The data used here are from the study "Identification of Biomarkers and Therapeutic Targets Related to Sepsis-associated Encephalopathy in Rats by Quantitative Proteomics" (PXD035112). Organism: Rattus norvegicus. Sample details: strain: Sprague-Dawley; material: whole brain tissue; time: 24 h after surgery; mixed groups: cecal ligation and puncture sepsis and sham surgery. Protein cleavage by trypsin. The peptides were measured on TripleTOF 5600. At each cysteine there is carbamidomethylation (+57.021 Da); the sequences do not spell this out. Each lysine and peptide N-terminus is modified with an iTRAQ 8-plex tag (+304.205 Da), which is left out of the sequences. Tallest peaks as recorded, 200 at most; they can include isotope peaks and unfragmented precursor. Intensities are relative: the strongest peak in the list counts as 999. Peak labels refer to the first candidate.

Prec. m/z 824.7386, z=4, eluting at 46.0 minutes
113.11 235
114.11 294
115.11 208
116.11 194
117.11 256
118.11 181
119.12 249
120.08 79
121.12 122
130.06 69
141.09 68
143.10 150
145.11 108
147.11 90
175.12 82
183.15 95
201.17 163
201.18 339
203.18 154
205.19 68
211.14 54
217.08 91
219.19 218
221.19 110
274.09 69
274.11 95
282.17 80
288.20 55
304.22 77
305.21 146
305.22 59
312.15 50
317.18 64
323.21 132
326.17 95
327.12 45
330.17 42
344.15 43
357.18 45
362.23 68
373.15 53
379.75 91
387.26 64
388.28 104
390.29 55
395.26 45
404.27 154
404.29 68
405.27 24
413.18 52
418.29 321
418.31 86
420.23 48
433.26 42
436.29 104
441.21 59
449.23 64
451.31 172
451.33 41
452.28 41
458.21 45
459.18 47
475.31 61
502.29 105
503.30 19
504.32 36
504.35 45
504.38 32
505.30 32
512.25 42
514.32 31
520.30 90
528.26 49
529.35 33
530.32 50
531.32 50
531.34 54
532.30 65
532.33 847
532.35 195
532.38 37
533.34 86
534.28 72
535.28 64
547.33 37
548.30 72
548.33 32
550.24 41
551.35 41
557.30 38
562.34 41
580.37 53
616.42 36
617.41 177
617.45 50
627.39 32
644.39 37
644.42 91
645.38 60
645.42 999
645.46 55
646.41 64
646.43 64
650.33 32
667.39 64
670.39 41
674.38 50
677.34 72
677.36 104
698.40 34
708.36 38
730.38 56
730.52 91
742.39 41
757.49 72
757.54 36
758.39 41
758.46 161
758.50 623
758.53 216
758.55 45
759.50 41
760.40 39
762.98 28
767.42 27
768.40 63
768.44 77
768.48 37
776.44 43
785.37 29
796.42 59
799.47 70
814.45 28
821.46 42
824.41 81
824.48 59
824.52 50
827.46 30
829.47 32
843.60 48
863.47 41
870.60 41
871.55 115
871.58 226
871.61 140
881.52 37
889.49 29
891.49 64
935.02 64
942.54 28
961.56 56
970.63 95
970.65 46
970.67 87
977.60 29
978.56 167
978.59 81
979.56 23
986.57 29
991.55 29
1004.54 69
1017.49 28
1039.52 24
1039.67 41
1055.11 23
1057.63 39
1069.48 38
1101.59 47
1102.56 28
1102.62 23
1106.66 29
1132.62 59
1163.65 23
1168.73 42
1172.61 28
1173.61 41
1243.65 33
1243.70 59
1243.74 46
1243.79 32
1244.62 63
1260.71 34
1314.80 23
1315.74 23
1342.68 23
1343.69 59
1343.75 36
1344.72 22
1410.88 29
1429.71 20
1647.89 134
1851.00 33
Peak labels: y1+ +K (451.31) | y2+ +E (580.37) | y3+ +S (667.39) | y4+ +T (768.44) | y5+ +I (881.52) | y6+ +P (978.59) | y7+ +K (1410.88) | y11++ (935.02) | y12++ +I (991.55) | y16++ (1163.65) | b1+ +L (418.29) | b2+ +N (532.33) | b3+ +I (645.42) | b4+ +I (758.50) | b5+ +I (871.58) | b6+ +V (970.65) | b9+ +SEG (1243.74) | b10+ +A (1314.80) | y2-H2O+ (562.34) | y2-NH3++ (282.17) | y6-NH3+ (961.56) | y11-H2O+ (1851.00) | y18-H2O++ (1260.71) | b2-H2O+ (514.32) | b7-H2O+ (1039.67) | b8-H2O+ (1168.73) | a2+ (504.35) | GAID internal (357.18) | DTQN internal (459.18) | PITSE internal (528.26) | NKPI internal (757.49) | cleaved tag (305.21) | reporter ion (113.11) | reporter ion (114.11) | reporter ion (115.11) | reporter ion (116.11) | reporter ion (117.11) | reporter ion (118.11) | reporter ion (119.12) | reporter ion (121.12) | b2+ 13C (533.34) | b4+ 13C (759.50)
Peptide call: LNIIIVSEGAIDTQNKPITSEK (0.99)
Mods: only the fixed ones
Chemical formula: C125[13C]21H251N36[15N]3O45
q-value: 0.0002
Source protein: ATP-dependent 6-phosphofructokinase, platelet type (Pfkp, P47860)
Position in protein: 266-287
Precursor neutral mass: 3294.925 Da
Residues whose order the peaks leave open: S7-G9, D12-N15